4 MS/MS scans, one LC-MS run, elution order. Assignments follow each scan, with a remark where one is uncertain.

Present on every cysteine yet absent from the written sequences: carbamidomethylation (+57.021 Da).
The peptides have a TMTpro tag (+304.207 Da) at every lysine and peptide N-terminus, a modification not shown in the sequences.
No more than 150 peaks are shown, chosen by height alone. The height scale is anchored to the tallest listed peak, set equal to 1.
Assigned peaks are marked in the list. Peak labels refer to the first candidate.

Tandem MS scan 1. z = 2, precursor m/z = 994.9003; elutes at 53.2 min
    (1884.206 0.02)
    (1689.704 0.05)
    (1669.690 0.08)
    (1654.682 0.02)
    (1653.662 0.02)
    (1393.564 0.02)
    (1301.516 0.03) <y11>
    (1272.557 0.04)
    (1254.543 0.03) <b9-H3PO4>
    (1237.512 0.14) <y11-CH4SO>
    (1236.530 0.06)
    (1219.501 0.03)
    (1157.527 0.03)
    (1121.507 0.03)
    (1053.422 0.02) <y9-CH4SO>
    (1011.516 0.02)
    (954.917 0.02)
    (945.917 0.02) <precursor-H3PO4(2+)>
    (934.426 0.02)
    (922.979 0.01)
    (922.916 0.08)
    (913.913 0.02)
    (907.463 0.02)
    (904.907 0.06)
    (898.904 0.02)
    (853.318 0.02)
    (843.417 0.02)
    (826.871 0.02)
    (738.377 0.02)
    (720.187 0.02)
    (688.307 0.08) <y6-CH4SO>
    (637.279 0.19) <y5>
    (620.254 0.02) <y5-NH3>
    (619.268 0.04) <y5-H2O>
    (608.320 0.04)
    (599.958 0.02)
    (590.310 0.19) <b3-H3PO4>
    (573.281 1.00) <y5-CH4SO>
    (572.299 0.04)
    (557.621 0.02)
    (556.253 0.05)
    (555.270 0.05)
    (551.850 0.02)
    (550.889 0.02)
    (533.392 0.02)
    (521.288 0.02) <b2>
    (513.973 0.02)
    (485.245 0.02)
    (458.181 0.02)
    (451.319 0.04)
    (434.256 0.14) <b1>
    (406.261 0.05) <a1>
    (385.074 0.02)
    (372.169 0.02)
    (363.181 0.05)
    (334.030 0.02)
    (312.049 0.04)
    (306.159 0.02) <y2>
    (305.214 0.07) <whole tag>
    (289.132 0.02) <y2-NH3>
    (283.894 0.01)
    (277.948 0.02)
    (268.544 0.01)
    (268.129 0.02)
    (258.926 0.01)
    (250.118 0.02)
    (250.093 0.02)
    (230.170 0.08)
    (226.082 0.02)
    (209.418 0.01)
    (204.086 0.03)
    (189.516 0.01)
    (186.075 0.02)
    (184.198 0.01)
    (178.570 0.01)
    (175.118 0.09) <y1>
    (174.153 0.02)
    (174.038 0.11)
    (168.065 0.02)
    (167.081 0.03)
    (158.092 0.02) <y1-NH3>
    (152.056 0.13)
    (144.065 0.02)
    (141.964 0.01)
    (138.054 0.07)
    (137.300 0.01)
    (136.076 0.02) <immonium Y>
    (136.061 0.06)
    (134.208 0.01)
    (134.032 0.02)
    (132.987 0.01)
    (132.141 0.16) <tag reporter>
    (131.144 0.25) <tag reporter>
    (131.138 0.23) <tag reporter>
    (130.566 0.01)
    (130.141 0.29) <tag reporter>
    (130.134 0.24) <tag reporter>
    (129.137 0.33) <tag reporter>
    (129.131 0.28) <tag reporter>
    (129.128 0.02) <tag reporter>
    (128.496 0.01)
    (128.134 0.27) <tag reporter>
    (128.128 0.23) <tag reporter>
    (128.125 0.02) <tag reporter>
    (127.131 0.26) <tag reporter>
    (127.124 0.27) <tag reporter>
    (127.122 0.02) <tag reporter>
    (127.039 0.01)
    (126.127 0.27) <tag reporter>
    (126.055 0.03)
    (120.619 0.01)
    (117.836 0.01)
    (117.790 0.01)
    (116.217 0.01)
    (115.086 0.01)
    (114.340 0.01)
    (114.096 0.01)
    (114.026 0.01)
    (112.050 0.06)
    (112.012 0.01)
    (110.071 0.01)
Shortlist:
  ESS[Phospho]PSSYDDPSM[Oxidation]MR: 0.50
  ESSPSS[Phospho]YDDPSM[Oxidation]MR: 0.20
  ESSPS[Phospho]SYDDPSM[Oxidation]MR: 0.15
  ESSPSSY[Phospho]DDPSM[Oxidation]MR: 0.05

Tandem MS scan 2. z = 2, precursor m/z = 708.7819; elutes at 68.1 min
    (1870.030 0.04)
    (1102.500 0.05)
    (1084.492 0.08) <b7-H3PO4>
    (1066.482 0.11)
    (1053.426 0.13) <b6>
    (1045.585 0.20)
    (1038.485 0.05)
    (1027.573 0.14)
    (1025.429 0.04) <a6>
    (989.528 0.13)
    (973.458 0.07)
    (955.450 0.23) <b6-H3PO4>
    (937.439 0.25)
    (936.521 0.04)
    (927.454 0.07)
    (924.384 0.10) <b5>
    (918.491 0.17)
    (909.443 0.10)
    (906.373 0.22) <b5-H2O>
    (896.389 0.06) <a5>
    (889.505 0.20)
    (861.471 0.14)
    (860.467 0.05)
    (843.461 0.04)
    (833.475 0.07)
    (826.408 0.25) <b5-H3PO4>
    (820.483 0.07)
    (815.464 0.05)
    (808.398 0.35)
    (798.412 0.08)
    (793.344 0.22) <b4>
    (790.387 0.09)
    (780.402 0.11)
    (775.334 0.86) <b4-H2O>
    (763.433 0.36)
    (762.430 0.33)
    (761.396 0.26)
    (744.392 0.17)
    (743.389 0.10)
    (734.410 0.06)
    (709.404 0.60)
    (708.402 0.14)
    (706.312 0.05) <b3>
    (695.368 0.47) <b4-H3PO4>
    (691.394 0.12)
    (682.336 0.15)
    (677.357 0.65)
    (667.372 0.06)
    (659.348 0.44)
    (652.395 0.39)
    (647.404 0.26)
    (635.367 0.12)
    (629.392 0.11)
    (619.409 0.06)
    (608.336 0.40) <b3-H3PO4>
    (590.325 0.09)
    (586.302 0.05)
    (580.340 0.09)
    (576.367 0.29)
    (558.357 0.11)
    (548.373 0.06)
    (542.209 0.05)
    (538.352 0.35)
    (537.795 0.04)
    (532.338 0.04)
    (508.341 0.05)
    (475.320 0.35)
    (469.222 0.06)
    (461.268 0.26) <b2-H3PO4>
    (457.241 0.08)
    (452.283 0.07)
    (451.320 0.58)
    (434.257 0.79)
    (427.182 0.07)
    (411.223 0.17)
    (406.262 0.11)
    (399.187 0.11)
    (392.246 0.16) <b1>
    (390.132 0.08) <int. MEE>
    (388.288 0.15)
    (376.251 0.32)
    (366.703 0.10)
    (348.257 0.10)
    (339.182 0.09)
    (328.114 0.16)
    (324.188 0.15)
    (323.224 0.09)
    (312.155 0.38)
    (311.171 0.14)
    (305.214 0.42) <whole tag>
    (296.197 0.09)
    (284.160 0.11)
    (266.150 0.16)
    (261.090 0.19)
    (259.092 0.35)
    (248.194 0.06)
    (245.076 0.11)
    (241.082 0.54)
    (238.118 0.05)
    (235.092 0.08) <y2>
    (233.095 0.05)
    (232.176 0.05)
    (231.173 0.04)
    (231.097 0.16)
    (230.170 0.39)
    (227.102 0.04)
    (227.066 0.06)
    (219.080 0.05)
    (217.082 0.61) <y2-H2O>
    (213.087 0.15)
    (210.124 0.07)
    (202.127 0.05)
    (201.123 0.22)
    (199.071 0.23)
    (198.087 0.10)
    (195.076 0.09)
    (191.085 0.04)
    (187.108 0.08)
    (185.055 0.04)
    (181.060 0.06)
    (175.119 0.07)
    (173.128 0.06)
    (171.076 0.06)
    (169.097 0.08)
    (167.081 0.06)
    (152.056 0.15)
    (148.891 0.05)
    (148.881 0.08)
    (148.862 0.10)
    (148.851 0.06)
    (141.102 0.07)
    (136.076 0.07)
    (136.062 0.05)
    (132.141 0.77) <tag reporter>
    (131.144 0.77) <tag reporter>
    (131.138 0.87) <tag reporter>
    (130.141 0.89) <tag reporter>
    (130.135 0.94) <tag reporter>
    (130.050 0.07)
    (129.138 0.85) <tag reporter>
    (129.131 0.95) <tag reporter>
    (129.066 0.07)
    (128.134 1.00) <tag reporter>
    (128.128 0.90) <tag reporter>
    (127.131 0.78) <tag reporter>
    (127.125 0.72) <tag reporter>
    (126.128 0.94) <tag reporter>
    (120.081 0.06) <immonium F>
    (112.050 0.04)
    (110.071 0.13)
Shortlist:
  SS[Phospho]FSMEEES: 0.99

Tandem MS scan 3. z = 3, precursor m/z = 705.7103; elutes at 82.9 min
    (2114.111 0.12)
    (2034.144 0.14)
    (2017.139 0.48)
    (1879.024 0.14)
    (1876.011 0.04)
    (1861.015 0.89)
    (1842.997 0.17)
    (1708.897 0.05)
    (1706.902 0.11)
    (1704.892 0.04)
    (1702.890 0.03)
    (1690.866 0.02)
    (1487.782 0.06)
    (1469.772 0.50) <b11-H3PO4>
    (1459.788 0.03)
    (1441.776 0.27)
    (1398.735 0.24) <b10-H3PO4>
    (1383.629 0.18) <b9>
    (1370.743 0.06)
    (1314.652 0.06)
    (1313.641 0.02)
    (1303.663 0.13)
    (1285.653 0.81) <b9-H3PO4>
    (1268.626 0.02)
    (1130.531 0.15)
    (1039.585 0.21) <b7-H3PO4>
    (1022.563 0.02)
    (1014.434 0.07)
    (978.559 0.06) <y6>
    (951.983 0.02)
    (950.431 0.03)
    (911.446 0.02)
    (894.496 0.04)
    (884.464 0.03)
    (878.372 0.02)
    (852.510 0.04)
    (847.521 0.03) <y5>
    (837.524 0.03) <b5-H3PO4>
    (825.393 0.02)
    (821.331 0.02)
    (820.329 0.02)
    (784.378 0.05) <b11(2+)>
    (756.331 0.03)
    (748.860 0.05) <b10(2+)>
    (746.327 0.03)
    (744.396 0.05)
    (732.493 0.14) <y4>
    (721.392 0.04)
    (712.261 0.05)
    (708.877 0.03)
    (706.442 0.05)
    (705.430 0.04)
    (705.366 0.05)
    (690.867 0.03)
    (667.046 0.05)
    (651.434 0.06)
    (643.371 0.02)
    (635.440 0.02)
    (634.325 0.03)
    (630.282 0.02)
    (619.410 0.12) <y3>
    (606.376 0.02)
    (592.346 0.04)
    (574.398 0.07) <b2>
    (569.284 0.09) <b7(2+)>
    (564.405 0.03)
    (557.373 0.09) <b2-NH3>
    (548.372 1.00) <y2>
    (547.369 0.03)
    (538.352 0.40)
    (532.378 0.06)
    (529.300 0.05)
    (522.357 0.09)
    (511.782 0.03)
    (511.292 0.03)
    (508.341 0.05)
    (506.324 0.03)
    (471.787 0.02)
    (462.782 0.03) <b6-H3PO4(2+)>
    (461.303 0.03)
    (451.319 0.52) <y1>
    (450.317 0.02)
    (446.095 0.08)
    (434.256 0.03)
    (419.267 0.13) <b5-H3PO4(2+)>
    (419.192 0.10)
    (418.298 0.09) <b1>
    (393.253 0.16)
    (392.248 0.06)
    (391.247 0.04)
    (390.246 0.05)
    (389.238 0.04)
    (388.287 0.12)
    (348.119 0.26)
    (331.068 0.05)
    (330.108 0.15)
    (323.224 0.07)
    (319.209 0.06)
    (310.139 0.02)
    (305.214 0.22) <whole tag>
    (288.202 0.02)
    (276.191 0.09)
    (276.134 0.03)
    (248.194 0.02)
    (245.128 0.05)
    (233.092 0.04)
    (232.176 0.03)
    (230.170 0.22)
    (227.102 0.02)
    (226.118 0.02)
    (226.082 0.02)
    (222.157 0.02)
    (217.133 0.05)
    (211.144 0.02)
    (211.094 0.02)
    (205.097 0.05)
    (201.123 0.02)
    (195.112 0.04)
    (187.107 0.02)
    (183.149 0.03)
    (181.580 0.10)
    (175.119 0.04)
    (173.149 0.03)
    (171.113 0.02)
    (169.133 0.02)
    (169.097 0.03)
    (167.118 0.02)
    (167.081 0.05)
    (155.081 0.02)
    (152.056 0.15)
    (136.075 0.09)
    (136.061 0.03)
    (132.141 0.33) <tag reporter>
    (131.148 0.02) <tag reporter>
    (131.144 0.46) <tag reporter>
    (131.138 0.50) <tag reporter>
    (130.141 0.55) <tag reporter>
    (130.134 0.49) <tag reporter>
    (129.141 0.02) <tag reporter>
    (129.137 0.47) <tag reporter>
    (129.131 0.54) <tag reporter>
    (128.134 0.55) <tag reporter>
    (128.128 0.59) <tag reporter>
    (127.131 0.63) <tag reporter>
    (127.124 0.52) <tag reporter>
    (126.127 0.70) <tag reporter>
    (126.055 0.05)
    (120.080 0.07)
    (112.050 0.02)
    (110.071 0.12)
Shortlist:
  LRPPS[Phospho]SDMDLAPK: 0.95

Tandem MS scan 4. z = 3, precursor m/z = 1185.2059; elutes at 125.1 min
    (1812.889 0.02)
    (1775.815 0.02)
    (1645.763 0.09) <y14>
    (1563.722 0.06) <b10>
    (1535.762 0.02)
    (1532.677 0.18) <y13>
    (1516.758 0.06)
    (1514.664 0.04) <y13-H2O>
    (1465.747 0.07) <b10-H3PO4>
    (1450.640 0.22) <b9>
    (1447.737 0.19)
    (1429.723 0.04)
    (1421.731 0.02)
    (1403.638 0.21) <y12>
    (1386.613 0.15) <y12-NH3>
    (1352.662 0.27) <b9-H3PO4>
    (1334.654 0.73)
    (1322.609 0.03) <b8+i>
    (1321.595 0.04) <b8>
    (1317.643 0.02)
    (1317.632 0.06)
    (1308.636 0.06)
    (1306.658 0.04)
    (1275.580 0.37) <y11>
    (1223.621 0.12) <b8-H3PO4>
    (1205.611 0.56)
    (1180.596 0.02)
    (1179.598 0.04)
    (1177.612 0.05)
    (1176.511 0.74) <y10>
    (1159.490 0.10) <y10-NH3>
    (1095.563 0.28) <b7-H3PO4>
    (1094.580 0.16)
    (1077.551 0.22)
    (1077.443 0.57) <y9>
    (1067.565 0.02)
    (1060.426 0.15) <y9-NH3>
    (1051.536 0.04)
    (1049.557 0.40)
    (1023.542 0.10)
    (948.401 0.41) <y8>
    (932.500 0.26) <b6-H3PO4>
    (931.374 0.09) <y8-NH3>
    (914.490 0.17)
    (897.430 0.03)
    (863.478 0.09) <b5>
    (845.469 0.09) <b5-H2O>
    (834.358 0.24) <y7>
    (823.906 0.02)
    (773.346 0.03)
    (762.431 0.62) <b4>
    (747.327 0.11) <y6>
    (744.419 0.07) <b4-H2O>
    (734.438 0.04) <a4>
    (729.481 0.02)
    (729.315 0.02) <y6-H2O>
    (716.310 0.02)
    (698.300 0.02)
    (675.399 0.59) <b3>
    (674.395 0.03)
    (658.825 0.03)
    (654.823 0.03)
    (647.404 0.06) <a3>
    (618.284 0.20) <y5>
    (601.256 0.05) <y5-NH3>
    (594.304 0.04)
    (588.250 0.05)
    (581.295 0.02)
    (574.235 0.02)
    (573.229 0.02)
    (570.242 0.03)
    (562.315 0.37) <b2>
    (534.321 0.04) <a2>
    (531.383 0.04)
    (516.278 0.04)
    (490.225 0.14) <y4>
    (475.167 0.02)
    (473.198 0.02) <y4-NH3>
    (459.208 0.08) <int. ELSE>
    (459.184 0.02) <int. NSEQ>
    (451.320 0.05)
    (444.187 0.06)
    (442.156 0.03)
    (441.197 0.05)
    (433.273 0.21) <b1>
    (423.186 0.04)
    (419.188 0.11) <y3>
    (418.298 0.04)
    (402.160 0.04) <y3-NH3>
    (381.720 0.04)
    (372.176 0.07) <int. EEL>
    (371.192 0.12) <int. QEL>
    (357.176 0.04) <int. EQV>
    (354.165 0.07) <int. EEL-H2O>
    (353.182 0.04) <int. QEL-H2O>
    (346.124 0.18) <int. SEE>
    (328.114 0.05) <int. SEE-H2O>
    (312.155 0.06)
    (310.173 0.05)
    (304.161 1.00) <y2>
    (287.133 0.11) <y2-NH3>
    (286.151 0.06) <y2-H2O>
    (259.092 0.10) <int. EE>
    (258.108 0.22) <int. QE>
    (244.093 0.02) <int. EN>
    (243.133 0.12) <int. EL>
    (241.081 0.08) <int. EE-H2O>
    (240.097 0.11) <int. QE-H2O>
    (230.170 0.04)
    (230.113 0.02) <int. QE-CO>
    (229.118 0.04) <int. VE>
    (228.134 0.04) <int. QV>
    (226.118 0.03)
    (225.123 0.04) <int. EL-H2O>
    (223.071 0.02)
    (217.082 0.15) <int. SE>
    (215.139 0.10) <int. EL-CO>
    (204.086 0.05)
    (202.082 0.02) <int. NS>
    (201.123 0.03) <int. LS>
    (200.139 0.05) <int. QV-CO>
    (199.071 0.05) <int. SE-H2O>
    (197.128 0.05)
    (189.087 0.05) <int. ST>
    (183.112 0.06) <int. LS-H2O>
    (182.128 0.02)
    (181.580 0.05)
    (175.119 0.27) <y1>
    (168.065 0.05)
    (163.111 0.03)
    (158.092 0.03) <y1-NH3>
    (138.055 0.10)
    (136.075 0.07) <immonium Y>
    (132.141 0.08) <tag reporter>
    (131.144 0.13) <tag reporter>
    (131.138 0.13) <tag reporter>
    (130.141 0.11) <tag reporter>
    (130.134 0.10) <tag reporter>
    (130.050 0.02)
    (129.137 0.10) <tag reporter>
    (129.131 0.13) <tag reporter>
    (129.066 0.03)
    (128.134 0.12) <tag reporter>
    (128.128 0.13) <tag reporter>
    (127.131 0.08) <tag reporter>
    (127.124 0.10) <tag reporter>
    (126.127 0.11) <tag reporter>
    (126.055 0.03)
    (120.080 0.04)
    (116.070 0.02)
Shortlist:
  QELSTS[Phospho]YQELSEELEQVVENSEQADER: 0.95

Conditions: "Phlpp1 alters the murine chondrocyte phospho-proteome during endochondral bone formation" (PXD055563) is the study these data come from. The sample was sourced from Mus musculus. Conditions of this sample: material: chondrocytes; extract: phosphopeptide enriched (Fe-NTA); fraction: 02. Enzyme: trypsin. The data come from Orbitrap Fusion Lumos.